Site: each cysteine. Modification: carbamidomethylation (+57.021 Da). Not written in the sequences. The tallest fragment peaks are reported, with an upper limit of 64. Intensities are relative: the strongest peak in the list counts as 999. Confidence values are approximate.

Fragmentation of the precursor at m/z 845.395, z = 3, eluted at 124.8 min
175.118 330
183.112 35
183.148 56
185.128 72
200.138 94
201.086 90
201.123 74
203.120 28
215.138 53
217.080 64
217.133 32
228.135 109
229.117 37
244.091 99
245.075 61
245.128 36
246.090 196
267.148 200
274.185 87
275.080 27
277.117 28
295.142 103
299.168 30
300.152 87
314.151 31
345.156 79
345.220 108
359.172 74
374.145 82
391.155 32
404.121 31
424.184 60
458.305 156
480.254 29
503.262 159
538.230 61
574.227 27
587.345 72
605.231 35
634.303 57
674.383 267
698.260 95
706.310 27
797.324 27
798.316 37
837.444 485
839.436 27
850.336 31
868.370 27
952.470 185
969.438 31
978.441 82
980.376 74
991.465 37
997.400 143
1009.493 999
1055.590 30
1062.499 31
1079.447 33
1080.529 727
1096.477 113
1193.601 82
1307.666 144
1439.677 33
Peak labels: 1009.493 y9 | 1080.529 y10 | 837.444 y7 | 175.118 y1 | 674.383 y6 | 267.148 a2 | 246.090 internal MN | 952.470 y8 | 458.305 y4 | 1307.666 y12 | 997.400 b8 | 1096.477 b9 | 228.135 internal NL | 345.220 y3 | 295.142 b2 | 244.091 internal EN | 698.260 b5 | 200.138 internal NL-CO | 201.086 internal AE | 274.185 y2 | 300.152 internal VAE | 374.145 internal NCV | 1193.601 y11 | 345.156 internal VMN | 980.376 b8-NH3 | 359.172 internal MNL | 201.123 internal EV-CO | 185.128 internal LA | 587.345 y5 | 217.080 internal SE | 538.230 b4 | 424.184 b3 | 229.117 internal EV | 991.465 y9-H2O | 1079.447 b9-NH3 | 404.121 internal ENC | 299.168 internal NLA | 277.117 internal FE | 275.080 internal NC | 868.370 b7 | 797.324 b6
Match: FFENCVAEVMNLAGDYSELAVR
Est. probability: 0.99
Modifications: only the fixed ones | Chemical formula: C111H168N28O36S2 | Calculated monoisotopic mass: 2533.1617 Da | Backbone bonds with an ion: 20 of 21 | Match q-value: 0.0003 | Observed mass: 2533.163 Da

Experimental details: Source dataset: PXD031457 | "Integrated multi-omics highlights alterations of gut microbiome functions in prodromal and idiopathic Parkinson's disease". Conditions of this sample: organism: human gut metagenome; material: feces. The protease used was trypsin. Spectra from Q Exactive HF.